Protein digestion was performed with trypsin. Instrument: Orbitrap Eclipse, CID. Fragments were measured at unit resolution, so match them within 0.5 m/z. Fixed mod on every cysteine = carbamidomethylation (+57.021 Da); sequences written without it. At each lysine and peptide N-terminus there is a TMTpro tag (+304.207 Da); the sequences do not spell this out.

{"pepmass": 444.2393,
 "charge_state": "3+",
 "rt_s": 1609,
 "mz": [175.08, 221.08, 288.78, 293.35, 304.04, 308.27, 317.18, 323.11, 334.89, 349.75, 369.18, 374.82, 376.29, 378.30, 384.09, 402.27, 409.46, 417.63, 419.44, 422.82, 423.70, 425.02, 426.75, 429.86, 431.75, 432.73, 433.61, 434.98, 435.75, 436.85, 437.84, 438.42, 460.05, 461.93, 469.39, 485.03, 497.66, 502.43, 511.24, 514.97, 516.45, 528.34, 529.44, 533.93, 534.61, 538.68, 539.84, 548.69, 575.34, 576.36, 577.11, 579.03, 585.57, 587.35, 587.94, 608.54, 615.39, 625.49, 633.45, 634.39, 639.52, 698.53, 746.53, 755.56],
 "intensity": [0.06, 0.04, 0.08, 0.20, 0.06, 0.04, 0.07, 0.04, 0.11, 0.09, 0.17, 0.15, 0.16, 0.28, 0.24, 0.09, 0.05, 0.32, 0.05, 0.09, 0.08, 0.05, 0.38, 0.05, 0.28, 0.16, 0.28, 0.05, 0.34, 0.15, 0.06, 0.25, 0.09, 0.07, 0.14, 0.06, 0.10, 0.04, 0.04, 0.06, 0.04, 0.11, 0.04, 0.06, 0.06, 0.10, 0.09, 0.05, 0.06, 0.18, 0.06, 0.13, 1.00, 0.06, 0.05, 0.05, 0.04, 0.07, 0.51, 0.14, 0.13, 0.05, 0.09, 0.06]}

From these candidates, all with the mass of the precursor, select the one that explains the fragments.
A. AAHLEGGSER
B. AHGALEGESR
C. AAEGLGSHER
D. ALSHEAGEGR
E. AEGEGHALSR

AAEGLGSHER, candidate C.

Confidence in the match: almost certain, 99%
Labelled peaks: y4 = 528.34; y5(2+) +G = 293.35; y6 +L = 698.53; y6(2+) = 349.75; y7 +G = 755.56; y7(2+) = 378.30; b1 +A = 376.29; b3 +AE = 576.36; b4 +G = 633.45; b5 +L = 746.53; b6(2+) +G = 402.27; b9(2+) +SHE = 579.03; b4-H2O = 615.39; a2 = 419.44; parent-H2O(3+) = 438.42; y4 13C = 529.44; b4 13C = 634.39